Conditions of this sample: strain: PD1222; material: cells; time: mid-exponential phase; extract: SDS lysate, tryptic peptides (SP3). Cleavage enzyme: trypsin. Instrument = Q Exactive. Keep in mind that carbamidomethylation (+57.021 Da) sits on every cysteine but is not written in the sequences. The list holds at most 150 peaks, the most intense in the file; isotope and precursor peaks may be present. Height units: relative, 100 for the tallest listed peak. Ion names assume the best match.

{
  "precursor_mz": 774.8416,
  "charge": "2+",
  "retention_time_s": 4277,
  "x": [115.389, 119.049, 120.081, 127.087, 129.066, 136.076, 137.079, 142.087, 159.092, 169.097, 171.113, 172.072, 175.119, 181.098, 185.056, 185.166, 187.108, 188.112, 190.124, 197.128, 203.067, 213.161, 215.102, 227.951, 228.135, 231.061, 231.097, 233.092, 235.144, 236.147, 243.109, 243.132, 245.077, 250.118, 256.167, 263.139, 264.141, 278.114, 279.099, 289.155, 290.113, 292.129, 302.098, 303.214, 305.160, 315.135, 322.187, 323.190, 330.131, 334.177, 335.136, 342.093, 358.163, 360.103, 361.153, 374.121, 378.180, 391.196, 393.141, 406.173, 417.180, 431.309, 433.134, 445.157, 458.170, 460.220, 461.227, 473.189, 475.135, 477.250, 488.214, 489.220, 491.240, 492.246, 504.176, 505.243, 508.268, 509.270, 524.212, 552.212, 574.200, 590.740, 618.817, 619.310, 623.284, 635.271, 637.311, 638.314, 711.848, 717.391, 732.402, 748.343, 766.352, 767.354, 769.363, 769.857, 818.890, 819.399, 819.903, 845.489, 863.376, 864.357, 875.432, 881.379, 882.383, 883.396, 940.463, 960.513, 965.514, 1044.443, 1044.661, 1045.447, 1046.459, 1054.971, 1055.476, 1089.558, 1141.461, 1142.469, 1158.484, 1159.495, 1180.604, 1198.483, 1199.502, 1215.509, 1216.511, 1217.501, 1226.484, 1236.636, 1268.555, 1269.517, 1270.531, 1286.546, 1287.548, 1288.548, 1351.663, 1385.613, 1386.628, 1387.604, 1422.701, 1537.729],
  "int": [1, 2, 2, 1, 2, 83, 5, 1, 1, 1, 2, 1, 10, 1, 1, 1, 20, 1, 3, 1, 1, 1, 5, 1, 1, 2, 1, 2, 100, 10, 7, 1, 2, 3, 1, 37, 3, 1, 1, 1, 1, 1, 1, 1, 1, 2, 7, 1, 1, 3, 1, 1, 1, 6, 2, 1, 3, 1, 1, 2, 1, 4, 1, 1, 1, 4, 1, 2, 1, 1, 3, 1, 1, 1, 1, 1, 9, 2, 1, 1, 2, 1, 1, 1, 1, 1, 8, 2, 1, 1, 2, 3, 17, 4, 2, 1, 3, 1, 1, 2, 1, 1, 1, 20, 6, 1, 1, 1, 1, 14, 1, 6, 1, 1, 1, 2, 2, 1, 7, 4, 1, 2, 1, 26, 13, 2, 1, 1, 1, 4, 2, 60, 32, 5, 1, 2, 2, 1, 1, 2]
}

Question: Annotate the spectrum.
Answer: y1 (175.12), y2 (322.19), y3 (508.27), y4 (637.31), y5 (766.35), y6 (881.38), y7 (1044.44), y8 (1158.48), y9 (1215.51), y10 (1286.55), y11 (1385.61), b2 (263.14), b3 (334.18), b4 (391.20), b5 (505.24), y2-NH3 (305.16), y3-NH3 (491.24), y5-H2O (748.34), y6-H2O (863.38), y6-NH3 (864.36), y8-NH3 (1141.46), y9-NH3 (1198.48), y10-NH3 (1269.52), b5-NH3 (488.21), a2 (235.14), a5 (477.25), int(AG) (129.07), int(VA) (171.11), int(GN) (172.07), int(VAG) (228.14), int(AGN) (243.11), int(DE) (245.08), int(NY-CO) (250.12), int(NY) (278.11), int(YD) (279.10), int(GNY) (335.14), int(DEE) (374.12), int(NYD) (393.14), int(AGNY) (406.17), imm F (120.08), imm Y (136.08), imm W (159.09), imm Y+i (137.08), a2+i (236.15), b2+i (264.14), y2+i (323.19), b5-NH3+i (489.22), y3-NH3+i (492.25), y3+i (509.27), y4+i (638.31), y5+i (767.35), y6+i (882.38), y7+i (1045.45), y7+2i (1046.46), y8-NH3+i (1142.47), y8+i (1159.50), y9+i (1216.51), y10-NH3+i (1270.53), y10+i (1287.55), y10+2i (1288.55), y11+i (1386.63)

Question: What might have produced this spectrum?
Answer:
- YVAGNYDEEWFR (99%)
Probably co-isolated: DVDDEIVDADFEDLGEDKRK, 3+, precursor 775.02. Ions: b2 (215.10), y2 (303.21), b3 (330.13), y3 (431.31), b4 (445.16), b5 (574.20), y6 (732.40), y7 (845.49), y8 (960.51), y9 (1089.56)